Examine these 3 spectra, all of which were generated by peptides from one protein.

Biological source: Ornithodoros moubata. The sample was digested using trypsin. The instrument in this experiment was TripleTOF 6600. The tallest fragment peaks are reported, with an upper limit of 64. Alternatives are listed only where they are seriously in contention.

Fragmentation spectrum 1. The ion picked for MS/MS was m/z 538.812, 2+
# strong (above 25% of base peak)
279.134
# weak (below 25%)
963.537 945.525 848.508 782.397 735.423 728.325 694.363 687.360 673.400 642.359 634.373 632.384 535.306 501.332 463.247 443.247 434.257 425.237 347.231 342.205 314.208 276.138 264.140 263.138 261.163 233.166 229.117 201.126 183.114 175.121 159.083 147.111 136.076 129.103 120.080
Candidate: LDLTVTSSLK, 0.99
Peak annotations: 735.42 -> y7 | 848.51 -> y8 | 963.54 -> y9 | 634.37 -> y6 | 229.12 -> b2 | 535.31 -> y5 | 201.13 -> a2 | 425.24 -> b4-H2O | 129.10 -> y1-H2O | 443.25 -> b4 | 147.11 -> y1 | 342.21 -> b3 | 434.26 -> y4 | 314.21 -> a3 | 347.23 -> y3 | 945.53 -> y9-H2O

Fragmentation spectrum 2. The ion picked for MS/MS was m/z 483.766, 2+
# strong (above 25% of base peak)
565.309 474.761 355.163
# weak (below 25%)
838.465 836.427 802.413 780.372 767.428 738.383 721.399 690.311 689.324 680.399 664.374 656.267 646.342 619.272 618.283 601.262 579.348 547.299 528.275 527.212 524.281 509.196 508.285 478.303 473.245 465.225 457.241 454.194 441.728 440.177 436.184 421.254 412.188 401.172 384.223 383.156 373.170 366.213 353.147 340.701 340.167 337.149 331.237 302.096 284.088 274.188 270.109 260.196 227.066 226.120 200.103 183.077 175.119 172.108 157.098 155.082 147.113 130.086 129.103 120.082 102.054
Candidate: QASTTFALK, 0.99
Peak annotations: 474.76 -> p-H2O(2+) | 767.43 -> y7 | 579.35 -> y5 | 478.30 -> y4 | 147.11 -> y1 | 680.40 -> y6 | 129.10 -> y1-H2O | 838.47 -> y8 | 260.20 -> y2 | 802.41 -> b8-H2O | 331.24 -> y3 | 689.32 -> b7-H2O | 690.31 -> b7-NH3 | 130.09 -> y1-NH3 | 172.11 -> a2 | 200.10 -> b2 | 183.08 -> b2-NH3 | 270.11 -> b3-NH3 | 384.22 -> y7(2+) | 340.70 -> y6(2+) | 618.28 -> b6-H2O | 619.27 -> b6-NH3 | 120.08 -> imm(F)

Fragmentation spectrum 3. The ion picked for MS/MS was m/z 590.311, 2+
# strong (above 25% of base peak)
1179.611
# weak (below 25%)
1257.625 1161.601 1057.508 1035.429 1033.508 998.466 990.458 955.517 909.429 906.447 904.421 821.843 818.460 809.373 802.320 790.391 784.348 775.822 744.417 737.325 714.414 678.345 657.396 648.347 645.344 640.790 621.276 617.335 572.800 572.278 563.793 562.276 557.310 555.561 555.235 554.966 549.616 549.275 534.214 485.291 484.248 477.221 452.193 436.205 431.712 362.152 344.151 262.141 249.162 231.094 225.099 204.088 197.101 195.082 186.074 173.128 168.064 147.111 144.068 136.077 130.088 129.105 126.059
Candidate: SHHGLIVSSDK, 0.99
Peak annotations: 1179.61 -> p | 955.52 -> y9 | 225.10 -> b2 | 818.46 -> y8 | 344.15 -> b3-H2O | 1033.51 -> b10 | 436.21 -> y4 | 147.11 -> y1 | 648.35 -> y6 | 744.42 -> b7 | 645.34 -> b6 | 197.10 -> a2 | 130.09 -> y1-NH3 | 262.14 -> y2 | 362.15 -> b3

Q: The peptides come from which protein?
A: Serpin-2 (A0A1Z5LA30).

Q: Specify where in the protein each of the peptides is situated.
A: QASTTFALK (36-44), SHHGLIVSSDK (141-151), LDLTVTSSLK (291-300).

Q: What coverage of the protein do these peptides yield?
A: 8% of the protein: 30 of 392 residues.